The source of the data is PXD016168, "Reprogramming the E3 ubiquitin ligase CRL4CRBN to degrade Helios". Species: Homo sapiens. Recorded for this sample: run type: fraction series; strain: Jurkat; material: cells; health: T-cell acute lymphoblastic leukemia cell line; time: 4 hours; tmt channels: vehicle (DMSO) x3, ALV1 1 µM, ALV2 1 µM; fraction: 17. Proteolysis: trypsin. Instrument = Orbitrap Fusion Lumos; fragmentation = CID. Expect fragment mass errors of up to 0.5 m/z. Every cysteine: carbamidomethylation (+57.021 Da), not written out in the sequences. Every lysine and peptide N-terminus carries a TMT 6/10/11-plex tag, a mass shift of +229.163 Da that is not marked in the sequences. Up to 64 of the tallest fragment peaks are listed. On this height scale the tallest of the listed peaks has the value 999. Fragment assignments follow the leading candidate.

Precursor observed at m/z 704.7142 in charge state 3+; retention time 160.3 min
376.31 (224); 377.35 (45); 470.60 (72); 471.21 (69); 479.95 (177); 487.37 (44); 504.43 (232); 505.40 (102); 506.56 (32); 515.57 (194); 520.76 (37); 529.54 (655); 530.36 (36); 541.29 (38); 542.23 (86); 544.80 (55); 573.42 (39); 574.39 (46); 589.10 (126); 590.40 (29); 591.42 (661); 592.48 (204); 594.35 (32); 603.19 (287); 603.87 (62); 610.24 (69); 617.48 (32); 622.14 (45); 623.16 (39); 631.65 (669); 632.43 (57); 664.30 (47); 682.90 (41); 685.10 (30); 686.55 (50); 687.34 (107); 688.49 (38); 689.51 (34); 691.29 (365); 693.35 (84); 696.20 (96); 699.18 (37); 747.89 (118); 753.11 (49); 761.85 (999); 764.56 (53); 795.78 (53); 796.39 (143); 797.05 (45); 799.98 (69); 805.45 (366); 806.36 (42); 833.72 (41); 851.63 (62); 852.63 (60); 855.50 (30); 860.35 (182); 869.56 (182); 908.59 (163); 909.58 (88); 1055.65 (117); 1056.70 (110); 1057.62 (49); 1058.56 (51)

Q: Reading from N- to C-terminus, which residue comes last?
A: The residue is lysine (K).

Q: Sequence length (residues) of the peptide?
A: Peptide length = 14 residues.

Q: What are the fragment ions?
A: {"y_1 +K": 376.31, "y_2 +Q": 504.43, "y_3 +S": 591.42, "y_5 +FL": 851.63, "y_6 +G": 908.59, "y_7 +F": 1055.65, "b_6²⁺": 479.95, "b_7²⁺ +V": 529.54, "b_8²⁺ +F": 603.19, "b_9²⁺ +G": 631.65, "b_11²⁺ +FL": 761.85, "y_2-NH3": 487.37, "y_3-H2O": 573.42, "y_3-NH3": 574.39, "y_4-H2O": 686.55, "b_12-NH3²⁺ or b_12-H2O²⁺": 796.39, "y_1 13C": 377.35, "y_2 13C": 505.40, "y_3 13C": 592.48, "y_6 13C": 909.58}

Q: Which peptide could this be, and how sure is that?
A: NEHFSNVFGFLSQK (very strong, 99%)

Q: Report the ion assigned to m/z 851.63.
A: What appears at m/z 851.63 is y_5, namely the last 5 residues (FLSQK), charge 1+.

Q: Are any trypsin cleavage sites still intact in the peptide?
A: Zero.

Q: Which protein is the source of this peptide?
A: Vacuolar protein sorting-associated protein 33B (VPS33B, Q9H267), residues 291 to 304.

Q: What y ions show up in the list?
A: y1, y2, y3, y5, y6 and y7.